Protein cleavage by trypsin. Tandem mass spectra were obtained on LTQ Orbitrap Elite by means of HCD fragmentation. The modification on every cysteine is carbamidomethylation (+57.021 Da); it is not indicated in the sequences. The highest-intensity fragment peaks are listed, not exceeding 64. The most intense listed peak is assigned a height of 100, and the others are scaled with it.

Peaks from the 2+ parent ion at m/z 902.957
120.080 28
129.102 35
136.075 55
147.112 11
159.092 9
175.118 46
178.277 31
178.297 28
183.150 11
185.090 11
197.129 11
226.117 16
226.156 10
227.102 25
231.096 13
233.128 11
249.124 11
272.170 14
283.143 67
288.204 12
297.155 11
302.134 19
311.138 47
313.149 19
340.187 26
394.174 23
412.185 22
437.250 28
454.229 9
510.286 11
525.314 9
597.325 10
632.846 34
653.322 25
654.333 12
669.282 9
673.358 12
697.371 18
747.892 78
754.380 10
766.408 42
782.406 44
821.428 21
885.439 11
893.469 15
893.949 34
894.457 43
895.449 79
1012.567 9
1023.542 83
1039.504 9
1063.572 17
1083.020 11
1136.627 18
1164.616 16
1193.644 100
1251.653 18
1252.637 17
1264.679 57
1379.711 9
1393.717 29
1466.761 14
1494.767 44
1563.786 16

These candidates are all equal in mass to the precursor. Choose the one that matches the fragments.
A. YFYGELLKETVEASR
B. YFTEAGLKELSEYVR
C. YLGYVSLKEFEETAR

Select B (YFTEAGLKELSEYVR).

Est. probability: 99%
Fragment annotation:
1193.644	y(10)
1023.542	y(8)
895.449	y(7)
747.892	y(13)^2
283.143	a(2)
1264.679	y(11)
136.075	Y immonium
311.138	b(2)
175.118	y(1)
1494.767	y(13)
894.457	precursor-H2O^2 M+1
766.408	y(6)
632.846	y(11)^2
893.949	precursor-H2O^2
1393.717	y(12)
120.080	F immonium
437.250	y(3)
653.322	y(5)
394.174	b(3)-H2O
412.185	b(3)
821.428	y(14)^2
302.134	int(TEA)
697.371	y(12)^2
1136.627	y(9)
231.096	int(TE)
249.124	int(FT)
597.325	y(10)^2
669.282	b(6)
1039.504	b(9)